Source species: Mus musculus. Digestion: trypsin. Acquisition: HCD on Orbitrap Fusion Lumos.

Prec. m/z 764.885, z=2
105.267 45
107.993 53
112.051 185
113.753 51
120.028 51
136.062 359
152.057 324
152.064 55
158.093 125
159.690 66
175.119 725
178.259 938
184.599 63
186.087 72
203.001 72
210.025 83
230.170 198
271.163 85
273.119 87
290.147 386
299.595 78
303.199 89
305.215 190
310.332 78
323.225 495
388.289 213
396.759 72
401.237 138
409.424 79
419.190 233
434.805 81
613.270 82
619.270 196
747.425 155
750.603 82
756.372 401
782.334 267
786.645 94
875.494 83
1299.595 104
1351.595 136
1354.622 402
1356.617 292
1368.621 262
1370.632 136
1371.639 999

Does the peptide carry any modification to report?
Yes. On the peptide: a TMTpro tag on K4.

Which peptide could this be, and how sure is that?
1. NAEK(tmtpro)YAEEDR [99%]

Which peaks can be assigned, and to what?
a2 (158.09), y1 (175.12), b2 (186.09), y2-NH3 (273.12), y2 (290.15), cleaved tag (305.22), y3 (419.19), y5 (619.27), b4 (747.43), p-NH3++ (756.37), y6 (782.33)

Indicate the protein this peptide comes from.
Stress-70 protein, mitochondrial (Hspa9, P38647), residues 564 to 573.